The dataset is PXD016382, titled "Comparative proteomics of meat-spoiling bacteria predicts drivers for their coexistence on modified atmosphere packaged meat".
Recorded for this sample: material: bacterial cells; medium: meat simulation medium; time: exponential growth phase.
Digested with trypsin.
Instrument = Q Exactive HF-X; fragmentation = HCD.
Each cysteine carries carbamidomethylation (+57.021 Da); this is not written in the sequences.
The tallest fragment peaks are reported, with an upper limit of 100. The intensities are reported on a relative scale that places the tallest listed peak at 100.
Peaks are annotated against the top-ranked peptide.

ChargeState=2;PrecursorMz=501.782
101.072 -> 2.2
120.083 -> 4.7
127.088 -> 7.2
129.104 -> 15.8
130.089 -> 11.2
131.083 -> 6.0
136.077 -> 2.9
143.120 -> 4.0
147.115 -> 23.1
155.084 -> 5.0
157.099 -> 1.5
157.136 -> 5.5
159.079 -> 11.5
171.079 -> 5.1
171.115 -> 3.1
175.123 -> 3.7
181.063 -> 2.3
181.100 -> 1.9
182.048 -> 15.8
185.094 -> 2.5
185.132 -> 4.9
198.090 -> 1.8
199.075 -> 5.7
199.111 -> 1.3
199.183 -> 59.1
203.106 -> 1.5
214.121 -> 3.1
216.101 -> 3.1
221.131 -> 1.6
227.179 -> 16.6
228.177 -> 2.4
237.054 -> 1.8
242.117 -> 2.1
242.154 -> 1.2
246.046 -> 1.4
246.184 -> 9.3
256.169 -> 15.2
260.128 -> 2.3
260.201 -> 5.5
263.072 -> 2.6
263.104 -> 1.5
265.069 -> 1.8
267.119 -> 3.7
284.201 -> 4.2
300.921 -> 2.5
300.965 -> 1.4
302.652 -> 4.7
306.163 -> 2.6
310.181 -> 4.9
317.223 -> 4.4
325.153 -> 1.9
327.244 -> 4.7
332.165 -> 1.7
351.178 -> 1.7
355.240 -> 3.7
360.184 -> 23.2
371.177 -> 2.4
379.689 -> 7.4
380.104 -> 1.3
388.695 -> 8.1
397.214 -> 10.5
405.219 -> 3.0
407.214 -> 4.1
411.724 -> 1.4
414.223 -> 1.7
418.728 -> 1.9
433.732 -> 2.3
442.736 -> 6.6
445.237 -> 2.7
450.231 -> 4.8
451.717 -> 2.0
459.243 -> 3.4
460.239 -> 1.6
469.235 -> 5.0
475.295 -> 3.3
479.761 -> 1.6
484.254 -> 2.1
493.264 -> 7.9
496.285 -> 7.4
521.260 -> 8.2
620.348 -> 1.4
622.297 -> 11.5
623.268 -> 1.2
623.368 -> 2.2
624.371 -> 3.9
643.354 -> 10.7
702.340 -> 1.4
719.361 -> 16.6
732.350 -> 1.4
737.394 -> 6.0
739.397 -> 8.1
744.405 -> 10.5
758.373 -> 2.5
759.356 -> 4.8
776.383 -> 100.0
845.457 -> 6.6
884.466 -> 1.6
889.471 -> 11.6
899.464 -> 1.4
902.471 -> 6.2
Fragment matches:
ion	m/z
int GP-CO	127.088
int LG-CO	143.120
int GP	155.084
int LG	171.115
y(1)	175.123
int PT-H2O	181.100
int TN-H2O	198.090
int PT	199.111
a(2)	199.183
int TN	216.101
b(2)	227.179
b(3)	284.201
y(5)-H2O++	302.652
y(2)	306.163
y(6)-H2O++	351.178
y(6)++	360.184
y(7)-H2O++	379.689
y(7)++	388.695
y(3)	407.214
y(8)++	445.237
parent-NH3++	493.264
y(4)	521.260
y(6)-NH3	702.340
y(6)	719.361
y(7)-H2O	758.373
y(7)-NH3	759.356
y(7)	776.383
y(8)	889.471
Assignment: LLGPTNTMR, secure
Modifications: none | Calculated mass: 1001.5328 Da | Bond coverage: 7 of 8 | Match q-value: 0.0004 | Observed mass: 1001.549 Da | Order not shown by the fragments: P4-T5